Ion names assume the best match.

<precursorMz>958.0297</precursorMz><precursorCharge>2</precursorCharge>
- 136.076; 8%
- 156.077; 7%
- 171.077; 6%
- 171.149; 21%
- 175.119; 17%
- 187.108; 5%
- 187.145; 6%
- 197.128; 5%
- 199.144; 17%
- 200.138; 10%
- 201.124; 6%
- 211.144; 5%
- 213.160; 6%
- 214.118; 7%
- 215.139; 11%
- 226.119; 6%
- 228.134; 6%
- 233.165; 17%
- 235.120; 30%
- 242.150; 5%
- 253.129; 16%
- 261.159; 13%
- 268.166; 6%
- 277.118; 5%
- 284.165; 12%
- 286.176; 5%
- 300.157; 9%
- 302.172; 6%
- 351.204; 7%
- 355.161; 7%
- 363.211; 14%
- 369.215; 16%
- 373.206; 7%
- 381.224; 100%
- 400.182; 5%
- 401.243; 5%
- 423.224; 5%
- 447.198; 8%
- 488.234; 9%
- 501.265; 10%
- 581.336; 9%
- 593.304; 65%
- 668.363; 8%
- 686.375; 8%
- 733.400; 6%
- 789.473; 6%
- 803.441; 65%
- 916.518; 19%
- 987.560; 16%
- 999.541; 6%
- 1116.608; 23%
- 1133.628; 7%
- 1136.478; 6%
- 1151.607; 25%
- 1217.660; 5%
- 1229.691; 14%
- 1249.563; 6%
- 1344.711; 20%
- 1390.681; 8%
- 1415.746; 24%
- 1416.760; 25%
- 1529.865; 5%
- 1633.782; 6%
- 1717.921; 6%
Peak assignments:
- 381.22: y(3)
- 593.30: y(5)
- 803.44: y(7)
- 916.52: y(8)
- 987.56: y(9)
- 1116.61: y(10)
- 1229.69: y(11)
- 1344.71: y(12)
- 1415.75: y(13)
- 199.14: b(2)
- 286.18: b(3)
- 686.38: b(7)
- 999.54: b(10)
- 363.21: y(3)-H2O
- 268.17: b(3)-H2O
- 369.22: b(4)-H2O
- 668.36: b(7)-H2O
- 171.15: a(2)
- 187.11: internal VS
- 187.15: internal TL-CO
- 197.13: internal TL-H2O
- 211.14: internal LP
- 215.14: internal TL
- 235.12: internal PH
- 300.16: internal LAD
- 302.17: internal STL
- 373.21: internal STLA
- 423.22: internal PIPD
- 447.20: internal PDPH
- 1416.76: y(13) M+1
Proposed sequence: VVSTLADIEALPIPDPHK (prob. 99%)
Elemental formula: C87H143N21O27 | Precursor error: -0.7 ppm | Share of listed intensity explained: 67% | Bond coverage: 11 of 17 | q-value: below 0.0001 | Neutral mass: 1914.045 Da | Stretches of unproven order: T4-L5, P12-I13, P14-D15, P16-K18

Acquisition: The sample was digested using trypsin. The instrument used was Q Exactive.